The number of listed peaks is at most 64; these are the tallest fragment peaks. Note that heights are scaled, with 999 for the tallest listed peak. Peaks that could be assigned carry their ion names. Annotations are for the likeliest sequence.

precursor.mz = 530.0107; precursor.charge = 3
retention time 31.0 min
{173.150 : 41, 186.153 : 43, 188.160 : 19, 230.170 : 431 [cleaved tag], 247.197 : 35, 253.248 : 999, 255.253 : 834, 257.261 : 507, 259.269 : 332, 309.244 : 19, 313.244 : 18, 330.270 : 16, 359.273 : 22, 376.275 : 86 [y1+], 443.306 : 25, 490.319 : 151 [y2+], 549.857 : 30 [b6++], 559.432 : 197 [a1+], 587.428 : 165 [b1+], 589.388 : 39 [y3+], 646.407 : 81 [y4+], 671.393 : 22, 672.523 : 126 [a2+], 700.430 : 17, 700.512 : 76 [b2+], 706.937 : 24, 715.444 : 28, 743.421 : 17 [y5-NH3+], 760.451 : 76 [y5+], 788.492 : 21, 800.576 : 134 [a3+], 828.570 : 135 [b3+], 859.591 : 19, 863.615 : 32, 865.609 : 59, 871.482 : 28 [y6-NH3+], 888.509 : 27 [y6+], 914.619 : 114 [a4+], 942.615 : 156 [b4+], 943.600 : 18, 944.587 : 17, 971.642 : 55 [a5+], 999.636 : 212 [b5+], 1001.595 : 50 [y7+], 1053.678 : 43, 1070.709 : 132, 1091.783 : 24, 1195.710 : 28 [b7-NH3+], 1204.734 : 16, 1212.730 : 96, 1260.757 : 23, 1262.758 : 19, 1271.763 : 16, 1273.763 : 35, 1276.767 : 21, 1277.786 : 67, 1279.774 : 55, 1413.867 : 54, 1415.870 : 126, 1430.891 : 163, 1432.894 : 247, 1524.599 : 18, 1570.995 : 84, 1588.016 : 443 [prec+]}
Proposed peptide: (tmt)-K(tmt)LQNGVNK(tmt)
Confidence: very strong, 99%
Mods: a TMT 6/10/11-plex tag on the N-terminus, a TMT 6/10/11-plex tag on K1 and a TMT 6/10/11-plex tag on K8; Formula: C62[13C]12H129N16[15N]3O18; Calculated mass: 1587.0077 Da; Precursor error: +1.6 ppm; Matched intensity: 39%; Backbone bonds with an ion: 7 of 7; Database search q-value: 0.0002; Observed mass: 1587.010 Da; Order not fixed by the main ion series: none

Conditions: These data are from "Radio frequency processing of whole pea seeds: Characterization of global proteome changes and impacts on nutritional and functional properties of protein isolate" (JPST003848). The sample is from Lathyrus oleraceus subsp. oleraceus. Conditions of this sample: material: seed protein isolate. Proteins were cut into peptides with trypsin. Instrument: Q Exactive.